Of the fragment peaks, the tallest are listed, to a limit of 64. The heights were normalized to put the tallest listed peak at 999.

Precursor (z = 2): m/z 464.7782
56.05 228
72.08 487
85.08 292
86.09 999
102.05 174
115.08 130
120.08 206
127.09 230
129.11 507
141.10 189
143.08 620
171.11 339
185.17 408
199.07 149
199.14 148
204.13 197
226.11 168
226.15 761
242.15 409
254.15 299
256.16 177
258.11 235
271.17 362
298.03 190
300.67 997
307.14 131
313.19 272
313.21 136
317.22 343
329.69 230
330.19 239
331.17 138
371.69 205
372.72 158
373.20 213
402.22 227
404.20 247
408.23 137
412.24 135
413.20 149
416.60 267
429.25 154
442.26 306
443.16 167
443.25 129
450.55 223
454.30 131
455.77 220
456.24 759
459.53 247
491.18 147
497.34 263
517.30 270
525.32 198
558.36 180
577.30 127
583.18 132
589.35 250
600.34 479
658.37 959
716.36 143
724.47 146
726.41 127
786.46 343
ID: LGAVALQEK, 55%
Observed mass: 927.542 Da
Matched peaks: 72.08 -> immonium V; 86.09 -> immonium L/I; 102.05 -> immonium E; 171.11 -> b2; 242.15 -> b3; 408.23 -> y8^2; 455.77 -> precursor-H2O^2; 517.30 -> y4

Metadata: The sample was taken from Morus alba. The sample: material: suspension culture cells; extract: total protein, phenol extraction, tryptic digest. Protein cleavage by trypsin. How were the spectra acquired? On 6550 iFunnel Q-TOF LC/MS, using CID.